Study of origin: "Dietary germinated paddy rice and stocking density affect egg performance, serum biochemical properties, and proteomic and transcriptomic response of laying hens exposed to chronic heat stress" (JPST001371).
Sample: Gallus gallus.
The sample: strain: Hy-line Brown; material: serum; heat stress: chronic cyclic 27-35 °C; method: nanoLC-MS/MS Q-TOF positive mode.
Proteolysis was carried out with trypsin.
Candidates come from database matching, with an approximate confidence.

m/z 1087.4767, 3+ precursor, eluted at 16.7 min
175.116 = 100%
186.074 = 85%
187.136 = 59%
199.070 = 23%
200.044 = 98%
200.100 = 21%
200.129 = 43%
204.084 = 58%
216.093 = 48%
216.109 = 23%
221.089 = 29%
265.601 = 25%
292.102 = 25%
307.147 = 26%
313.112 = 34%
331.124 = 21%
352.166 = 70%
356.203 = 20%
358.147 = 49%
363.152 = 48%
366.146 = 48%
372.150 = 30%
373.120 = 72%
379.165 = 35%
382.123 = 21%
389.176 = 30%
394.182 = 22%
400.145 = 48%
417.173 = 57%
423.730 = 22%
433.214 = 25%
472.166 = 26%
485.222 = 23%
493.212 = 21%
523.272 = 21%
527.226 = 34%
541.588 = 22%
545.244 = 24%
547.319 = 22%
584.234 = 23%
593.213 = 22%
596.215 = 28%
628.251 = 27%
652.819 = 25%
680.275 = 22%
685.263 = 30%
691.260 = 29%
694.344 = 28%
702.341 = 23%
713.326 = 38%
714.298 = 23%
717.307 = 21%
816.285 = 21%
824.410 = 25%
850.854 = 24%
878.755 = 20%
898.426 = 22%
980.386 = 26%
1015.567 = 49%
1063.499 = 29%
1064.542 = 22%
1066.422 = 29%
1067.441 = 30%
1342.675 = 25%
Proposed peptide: QSNSQYMASSYLSLSASDWSSHETYTC[Propionamide]R (very weak, 30%)
Measured neutral mass: 3259.408 Da
Peak labels: 175.12 is y1; 417.17 is b4; 400.15 is b4-NH3; 216.09 is b2; 366.15 is internal-YMA; 313.11 is b3-NH3; 527.23 is b5-H2O; 389.18 is a4; 1067.44 is y8; 691.26 is b6-NH3; 1066.42 is b10-H2O; 307.15 is y4 2+; 980.39 is y7; 850.85 is y14 2+; 545.24 is b5; 199.07 is b2-NH3; 714.30 is y5